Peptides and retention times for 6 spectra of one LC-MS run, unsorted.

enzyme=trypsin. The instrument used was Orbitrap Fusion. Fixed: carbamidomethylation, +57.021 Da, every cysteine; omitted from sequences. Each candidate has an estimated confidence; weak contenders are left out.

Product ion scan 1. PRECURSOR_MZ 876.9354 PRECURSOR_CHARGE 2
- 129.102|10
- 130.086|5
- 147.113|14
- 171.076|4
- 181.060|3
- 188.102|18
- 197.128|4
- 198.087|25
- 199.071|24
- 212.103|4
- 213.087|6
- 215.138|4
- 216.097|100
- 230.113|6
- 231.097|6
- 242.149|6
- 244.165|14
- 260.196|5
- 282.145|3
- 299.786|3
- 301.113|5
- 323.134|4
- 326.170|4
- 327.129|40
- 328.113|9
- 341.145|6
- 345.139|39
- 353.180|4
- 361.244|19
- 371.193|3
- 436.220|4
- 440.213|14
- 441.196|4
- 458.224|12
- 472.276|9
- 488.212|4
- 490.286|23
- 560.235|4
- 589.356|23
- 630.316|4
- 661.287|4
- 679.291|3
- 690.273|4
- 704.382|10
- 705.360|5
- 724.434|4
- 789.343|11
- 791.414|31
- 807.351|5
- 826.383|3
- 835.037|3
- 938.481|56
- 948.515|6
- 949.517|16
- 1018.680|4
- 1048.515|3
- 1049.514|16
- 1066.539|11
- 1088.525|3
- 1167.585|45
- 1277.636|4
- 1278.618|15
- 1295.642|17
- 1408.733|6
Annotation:
| m/z | ion |
|---|---|
| 147.113 | y1 +K |
| 260.196 | y2 +L |
| 361.244 | y3 +T |
| 490.286 | y4 +E |
| 589.356 | y5 +V |
| 704.382 | y6 +D |
| 791.414 | y7 +S |
| 938.481 | y8 +F |
| 1066.539 | y9 +Q |
| 1167.585 | y10 +T |
| 1295.642 | y11 +Q |
| 1408.733 | y12 +L |
| 216.097 | b2 +NT |
| 345.139 | b3 +E |
| 458.224 | b4 +L |
| 129.102 | y1-H2O |
| 130.086 | y1-NH3 |
| 472.276 | y4-H2O |
| 1049.514 | y9-NH3 |
| 1277.636 | y11-H2O |
| 1278.618 | y11-NH3 |
| 198.087 | b2-H2O |
| 199.071 | b2-NH3 |
| 327.129 | b3-H2O |
| 328.113 | b3-NH3 |
| 440.213 | b4-H2O |
| 441.196 | b4-NH3 |
| 188.102 | a2 |
| 197.128 | int(TL-H2O) |
| 212.103 | int(QT-H2O) |
| 213.087 | int(TE-H2O) |
| 215.138 | int(TL) |
| 230.113 | int(QT) |
| 231.097 | int(TE) |
| 242.149 | int(LQ) |
| 353.180 | int(ELQ-H2O) |
| 371.193 | int(ELQ) |
Best hit: NTELQTQFSDVETLK (very strong)
RT (min): 37.1

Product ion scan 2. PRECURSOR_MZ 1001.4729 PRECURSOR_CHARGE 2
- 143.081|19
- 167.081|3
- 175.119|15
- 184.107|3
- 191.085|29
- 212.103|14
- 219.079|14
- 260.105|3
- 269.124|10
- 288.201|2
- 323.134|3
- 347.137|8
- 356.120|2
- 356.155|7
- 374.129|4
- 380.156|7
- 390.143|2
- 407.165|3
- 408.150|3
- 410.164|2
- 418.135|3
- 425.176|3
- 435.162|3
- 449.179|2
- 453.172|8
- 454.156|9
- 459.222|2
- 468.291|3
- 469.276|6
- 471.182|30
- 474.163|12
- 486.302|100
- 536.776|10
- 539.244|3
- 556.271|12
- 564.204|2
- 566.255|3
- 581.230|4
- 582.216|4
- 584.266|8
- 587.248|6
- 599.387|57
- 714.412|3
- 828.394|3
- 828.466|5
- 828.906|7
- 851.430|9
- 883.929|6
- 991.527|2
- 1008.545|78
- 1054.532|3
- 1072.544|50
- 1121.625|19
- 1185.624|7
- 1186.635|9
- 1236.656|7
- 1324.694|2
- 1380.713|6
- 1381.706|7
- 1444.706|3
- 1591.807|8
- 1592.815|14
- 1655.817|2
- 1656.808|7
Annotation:
| m/z | ion |
|---|---|
| 175.119 | y1 +R |
| 288.201 | y2 +L |
| 486.302 | y4 +PT |
| 599.387 | y5 +I |
| 714.412 | y6 +D |
| 1072.544 | y9 +PM[Oxidation]N |
| 536.776 | y9²⁺ |
| 1185.624 | y10 +L |
| 1444.706 | y13 +GSD |
| 219.079 | b2 +SM |
| 347.137 | b3 +Q |
| 468.291 | y4-H2O |
| 469.276 | y4-NH3 |
| 1008.545 | y9-CH4SO |
| 1054.532 | y9-H2O |
| 1121.625 | y10-CH4SO |
| 1236.656 | y11-CH4SO |
| 1380.713 | y13-CH4SO |
| 1591.807 | y15-CH4SO |
| 191.085 | a2 |
| 184.107 | int(PN-CO) |
| 212.103 | int(PN) |
| 260.105 | int(MQ) |
| 269.124 | int(PNG) |
| 356.155 | int(PNGS) |
| 374.129 | int(NGSD) |
| 471.182 | int(PNGSD) |
| 474.163 | int(PM[Oxidation]ND) |
| 584.266 | int(PNGSDL) |
| 587.248 | int(PM[Oxidation]NDI) |
| 1186.635 | y10 M+1 |
| 1381.706 | y13-CH4SO M+1 |
| 1592.815 | y15-CH4SO M+1 |
Best hit: SMQPNGSDLPM[Oxidation]NDIPTLR (very strong)
RT (min): 36.6

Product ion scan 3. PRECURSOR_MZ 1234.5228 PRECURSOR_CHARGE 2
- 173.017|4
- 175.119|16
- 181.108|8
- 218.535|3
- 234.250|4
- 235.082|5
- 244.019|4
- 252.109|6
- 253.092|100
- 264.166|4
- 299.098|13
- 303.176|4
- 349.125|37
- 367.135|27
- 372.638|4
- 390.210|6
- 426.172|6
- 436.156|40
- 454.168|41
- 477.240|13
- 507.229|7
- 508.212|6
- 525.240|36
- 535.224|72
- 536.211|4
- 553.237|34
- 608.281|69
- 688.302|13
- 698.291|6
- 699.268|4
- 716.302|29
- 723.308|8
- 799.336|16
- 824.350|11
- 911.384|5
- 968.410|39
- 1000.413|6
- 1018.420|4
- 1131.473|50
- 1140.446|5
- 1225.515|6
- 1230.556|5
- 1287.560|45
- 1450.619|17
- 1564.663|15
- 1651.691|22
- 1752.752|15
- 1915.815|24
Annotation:
| m/z | ion |
|---|---|
| 175.119 | y1 +R |
| 303.176 | y2 +Q |
| 390.210 | y3 +S |
| 477.240 | y4 +S |
| 608.281 | y5 +M |
| 723.308 | y6 +D |
| 824.350 | y7 +T |
| 911.384 | y8 +S |
| 968.410 | y9 +G |
| 1131.473 | y10 +Y |
| 1230.556 | y11 +V |
| 1287.560 | y12 +G |
| 1450.619 | y13 +Y |
| 1564.663 | y14 +N |
| 1651.691 | y15 +S |
| 1752.752 | y16 +T |
| 1915.815 | y17 +Y |
| 253.092 | b2 +HD |
| 367.135 | b3 +N |
| 454.168 | b4 +S |
| 553.237 | b5 +V |
| 716.302 | b6 +Y |
| 1018.420 | b9 +TSN |
| 235.082 | b2-H2O |
| 349.125 | b3-H2O |
| 436.156 | b4-H2O |
| 535.224 | b5-H2O |
| 536.211 | b5-NH3 |
| 698.291 | b6-H2O |
| 699.268 | b6-NH3 |
| 799.336 | b7-H2O |
| 1000.413 | b9-H2O |
| 426.172 | a4 |
| 525.240 | a5 |
| 688.302 | a6 |
| 1225.515 | precursor-H2O²⁺ |
Best hit: HDNSVYTSNYGVYGSTDMSSQR (very strong)
RT (min): 31.8

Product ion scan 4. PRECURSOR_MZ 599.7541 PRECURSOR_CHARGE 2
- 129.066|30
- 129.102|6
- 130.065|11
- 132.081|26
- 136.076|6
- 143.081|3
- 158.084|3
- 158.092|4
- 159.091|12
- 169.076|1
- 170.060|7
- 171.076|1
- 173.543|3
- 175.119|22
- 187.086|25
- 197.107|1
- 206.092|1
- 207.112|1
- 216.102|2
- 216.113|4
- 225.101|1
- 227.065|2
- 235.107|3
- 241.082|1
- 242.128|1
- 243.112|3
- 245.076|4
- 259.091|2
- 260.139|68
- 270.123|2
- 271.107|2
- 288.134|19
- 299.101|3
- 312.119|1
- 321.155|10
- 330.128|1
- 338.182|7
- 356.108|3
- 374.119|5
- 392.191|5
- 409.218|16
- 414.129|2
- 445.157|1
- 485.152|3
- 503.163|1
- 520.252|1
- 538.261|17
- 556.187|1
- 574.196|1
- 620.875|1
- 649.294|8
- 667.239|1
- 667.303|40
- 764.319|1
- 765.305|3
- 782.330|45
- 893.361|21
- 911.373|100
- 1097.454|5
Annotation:
| m/z | ion |
|---|---|
| 175.119 | y1 +R |
| 338.182 | y2 +Y |
| 409.218 | y3 +A |
| 538.261 | y4 +E |
| 667.303 | y5 +E |
| 782.330 | y6 +D |
| 911.373 | y7 +E |
| 1097.454 | y8 +W |
| 288.134 | b2 +TW |
| 158.092 | y1-NH3 |
| 321.155 | y2-NH3 |
| 392.191 | y3-NH3 |
| 520.252 | y4-H2O |
| 649.294 | y5-H2O |
| 764.319 | y6-H2O |
| 765.305 | y6-NH3 |
| 893.361 | y7-H2O |
| 270.123 | b2-H2O |
| 260.139 | a2 |
| 207.112 | int(AY-CO) |
| 227.065 | int(ED-H2O) |
| 235.107 | int(AY) |
| 241.082 | int(EE-H2O) |
| 245.076 | int(ED) |
| 259.091 | int(EE) |
| 312.119 | int(EEA-H2O) |
| 330.128 | int(EEA) |
| 356.108 | int(EDE-H2O) |
| 374.119 | int(EDE) |
| 445.157 | int(DEEA) |
| 503.163 | int(EDEE) |
| 136.076 | Y immonium |
| 159.091 | W immonium |
Best hit: TWEDEEAYR (very strong)
RT (min): 30.7

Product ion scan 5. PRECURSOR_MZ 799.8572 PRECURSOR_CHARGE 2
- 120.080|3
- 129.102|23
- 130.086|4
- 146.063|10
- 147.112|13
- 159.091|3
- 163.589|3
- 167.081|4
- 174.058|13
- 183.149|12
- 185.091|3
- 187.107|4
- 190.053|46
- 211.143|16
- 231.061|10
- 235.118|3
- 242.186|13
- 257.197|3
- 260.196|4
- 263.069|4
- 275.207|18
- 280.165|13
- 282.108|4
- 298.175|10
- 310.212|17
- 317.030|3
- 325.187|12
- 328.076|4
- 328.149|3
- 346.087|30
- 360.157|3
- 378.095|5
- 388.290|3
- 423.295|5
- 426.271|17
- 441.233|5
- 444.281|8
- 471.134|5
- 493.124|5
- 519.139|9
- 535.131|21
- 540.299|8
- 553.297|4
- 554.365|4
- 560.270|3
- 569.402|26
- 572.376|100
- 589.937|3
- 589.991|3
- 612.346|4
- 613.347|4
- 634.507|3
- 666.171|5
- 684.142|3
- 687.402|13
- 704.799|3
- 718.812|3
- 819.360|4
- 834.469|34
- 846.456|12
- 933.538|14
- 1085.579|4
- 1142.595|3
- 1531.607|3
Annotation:
| m/z | ion |
|---|---|
| 147.112 | y1 +K |
| 275.207 | y2 +K |
| 388.290 | y3 +L |
| 572.376 | y5 +PS |
| 687.402 | y6 +D |
| 834.469 | y7 +F |
| 933.538 | y8 +V |
| 174.058 | b1 +[Acetyl]-M |
| 519.139 | b4 +DDD |
| 666.171 | b5 +M[Oxidation] |
| 129.102 | y1-H2O |
| 130.086 | y1-NH3 |
| 257.197 | y2-H2O |
| 554.365 | y5-H2O |
| 146.063 | a1 |
| 280.165 | int(PSL-H2O) |
| 298.175 | int(PSL) |
| 346.087 | int(DDD) |
| 360.157 | int(FDP) |
| 378.095 | int(DDM[Oxidation]) |
| 426.271 | int(PSLK) |
| 493.124 | int(DDDM[Oxidation]) |
| 120.080 | F immonium |
Best hit: [Acetyl]-MDDDM[Oxidation]VFDPSLKK (strong); [Acetyl]-M[Oxidation]DDDMVFDPSLKK (very weak)
RT (min): 37.8

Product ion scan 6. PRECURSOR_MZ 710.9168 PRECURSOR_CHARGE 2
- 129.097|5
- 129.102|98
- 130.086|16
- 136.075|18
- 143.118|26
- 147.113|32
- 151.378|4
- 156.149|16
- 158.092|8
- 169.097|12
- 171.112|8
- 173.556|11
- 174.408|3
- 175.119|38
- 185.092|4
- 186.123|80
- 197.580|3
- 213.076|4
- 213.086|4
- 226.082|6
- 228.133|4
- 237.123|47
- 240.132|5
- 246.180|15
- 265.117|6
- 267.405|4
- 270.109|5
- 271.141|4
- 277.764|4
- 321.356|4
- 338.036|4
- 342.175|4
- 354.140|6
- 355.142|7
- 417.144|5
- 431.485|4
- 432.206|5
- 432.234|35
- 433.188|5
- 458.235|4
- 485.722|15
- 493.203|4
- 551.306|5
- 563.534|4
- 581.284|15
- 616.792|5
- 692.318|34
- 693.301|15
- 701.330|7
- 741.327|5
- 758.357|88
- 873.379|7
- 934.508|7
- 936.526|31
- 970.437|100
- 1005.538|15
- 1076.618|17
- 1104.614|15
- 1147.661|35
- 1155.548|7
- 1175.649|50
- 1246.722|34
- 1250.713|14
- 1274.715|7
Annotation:
| m/z | ion |
|---|---|
| 147.113 | y1 +K |
| 246.180 | y2 +V |
| 1250.713 | y12 |
| 171.112 | b2 +AV |
| 228.133 | b3 +G |
| 342.175 | b4 +N |
| 936.526 | b9 |
| 1104.614 | b11 +PA |
| 1175.649 | b12 +A |
| 1274.715 | b13 +V |
| 129.102 | y1-H2O |
| 130.086 | y1-NH3 |
| 143.118 | a2 |
| 1076.618 | a11 |
| 1147.661 | a12 |
| 1246.722 | a13 |
Best hit: AVGNVLRPEPAAVK (very strong)
RT (min): 29.3